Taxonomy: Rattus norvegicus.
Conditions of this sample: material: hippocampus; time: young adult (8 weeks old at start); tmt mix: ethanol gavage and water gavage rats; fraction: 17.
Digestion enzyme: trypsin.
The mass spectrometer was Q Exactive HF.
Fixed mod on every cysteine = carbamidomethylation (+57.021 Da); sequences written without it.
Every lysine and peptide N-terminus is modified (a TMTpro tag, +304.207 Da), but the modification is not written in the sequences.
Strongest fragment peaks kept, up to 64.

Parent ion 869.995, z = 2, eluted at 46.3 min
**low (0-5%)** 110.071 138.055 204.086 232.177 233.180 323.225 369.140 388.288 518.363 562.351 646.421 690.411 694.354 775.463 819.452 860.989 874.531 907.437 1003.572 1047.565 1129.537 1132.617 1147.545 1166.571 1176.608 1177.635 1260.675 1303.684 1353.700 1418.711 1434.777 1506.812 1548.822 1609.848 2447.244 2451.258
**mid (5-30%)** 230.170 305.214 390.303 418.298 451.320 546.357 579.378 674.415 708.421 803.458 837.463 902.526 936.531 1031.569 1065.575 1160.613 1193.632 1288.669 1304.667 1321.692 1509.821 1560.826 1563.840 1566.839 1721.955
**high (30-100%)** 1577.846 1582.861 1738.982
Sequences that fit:
1. IQQEVEEQK, probability 99%
Formula: C63[13C]14H129N15[15N]4O25; Calculated mass: 1737.9758 Da; Matched intensity: 63%; Bonds covered: 8 of 8; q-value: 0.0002; Measured neutral mass: 1737.975 Da; Order taken from the database: none
Marked peaks: 305.214 cleaved tag, 390.303 a1, 418.298 b1, 451.320 y1, 518.363 a2, 546.357 b2, 562.351 y2-NH3, 579.378 y2, 646.421 a3, 674.415 b3, 690.411 y3-H2O, 708.421 y3, 775.463 a4, 803.458 b4, 819.452 y4-H2O, 837.463 y4, 860.989 prec-H2O++, 874.531 a5, 902.526 b5, 936.531 y5, 1003.572 a6, 1031.569 b6, 1047.565 y6-H2O, 1065.575 y6, 1132.617 a7, 1160.613 b7, 1176.608 y7-NH3, 1193.632 y7, 1260.675 a8, 1288.669 b8, 1303.684 y8-H2O, 1304.667 y8-NH3, 1321.692 y8, 1738.982 prec